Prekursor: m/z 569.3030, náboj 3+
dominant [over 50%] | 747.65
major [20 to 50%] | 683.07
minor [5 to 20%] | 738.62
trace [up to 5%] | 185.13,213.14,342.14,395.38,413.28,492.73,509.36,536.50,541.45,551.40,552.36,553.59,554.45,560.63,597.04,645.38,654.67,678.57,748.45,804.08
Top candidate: VIEGN(+0.98)SGLFVAMPSKR
Conf.: 0.70
Close rivals: another sequence or form, probability 0.30
Precursor neutral mass: 1704.887 Da
Matched peaks: 597.04 -> y11²⁺, 654.67 -> y12²⁺, 683.07 -> y13²⁺, 747.65 -> y14²⁺, 804.08 -> y15²⁺, 213.14 -> b2, 509.36 -> b10²⁺, 645.38 -> y12-H2O²⁺, 185.13 -> a2

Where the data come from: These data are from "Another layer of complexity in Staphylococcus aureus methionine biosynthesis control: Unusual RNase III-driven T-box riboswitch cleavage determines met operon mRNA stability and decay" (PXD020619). This sample is of Staphylococcus aureus subsp. aureus str. Newman origin. Sample details: strain: Newman; material: cells; medium: chemically defined medium without methionine; treatment: methionine addition after methionine deprivation; dose: 10 mM methionine; time: 240 min after methionine addition; method: Orbitrap Elite, label-free. The peptides come from proteins digested with trypsin. The peptide ions were fragmented by CID. The fragment scans are low resolution (about ±0.5 m/z).